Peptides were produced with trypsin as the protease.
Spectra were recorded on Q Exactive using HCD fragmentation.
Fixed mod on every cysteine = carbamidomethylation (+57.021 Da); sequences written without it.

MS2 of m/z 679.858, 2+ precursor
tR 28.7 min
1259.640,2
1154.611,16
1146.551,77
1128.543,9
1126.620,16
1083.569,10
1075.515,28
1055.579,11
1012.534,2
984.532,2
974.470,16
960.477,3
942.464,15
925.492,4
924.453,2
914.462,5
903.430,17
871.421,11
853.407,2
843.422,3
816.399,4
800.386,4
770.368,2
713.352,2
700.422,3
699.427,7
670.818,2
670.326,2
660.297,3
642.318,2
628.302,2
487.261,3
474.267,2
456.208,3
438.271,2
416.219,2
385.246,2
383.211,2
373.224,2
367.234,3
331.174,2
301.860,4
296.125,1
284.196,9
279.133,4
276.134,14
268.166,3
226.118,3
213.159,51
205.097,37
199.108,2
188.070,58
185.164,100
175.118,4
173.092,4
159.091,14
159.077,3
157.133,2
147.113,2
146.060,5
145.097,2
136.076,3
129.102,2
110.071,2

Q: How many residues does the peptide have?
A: 13 residues in total.

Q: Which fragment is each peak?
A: 205.097 (y1 +W) | 276.134 (y2 +A) | 660.297 (y6) | 816.399 (y7 +R) | 903.430 (y8 +S) | 974.470 (y9 +A) | 1075.515 (y10 +T) | 1146.551 (y11 +A) | 1259.640 (y12 +I) | 213.159 (b2 +VI) | 284.196 (b3 +A) | 385.246 (b4 +T) | 1012.534 (b10) | 1083.569 (b11 +A) | 1154.611 (b12 +A) | 1128.543 (y11-18) | 367.234 (b4-18) | 438.271 (b5-18) | 185.164 (a2) | 1055.579 (a11) | 1126.620 (a12) | 145.097 (int AT-28) | 159.077 (int AS) | 173.092 (int AT) | 456.208 (int PESAA) | 159.091 (Imm-W)

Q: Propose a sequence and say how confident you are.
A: VIATASRPESAAW, very strong

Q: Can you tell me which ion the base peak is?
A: The ion at m/z 185.164 is a2, corresponding to the first 2 residues (VI), charge 1+, minus CO.

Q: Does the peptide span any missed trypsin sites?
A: No.

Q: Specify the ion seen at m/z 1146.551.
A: The identity of the m/z 1146.551 peak is y11: the last 11 residues (ATASRPESAAW), charge 1+.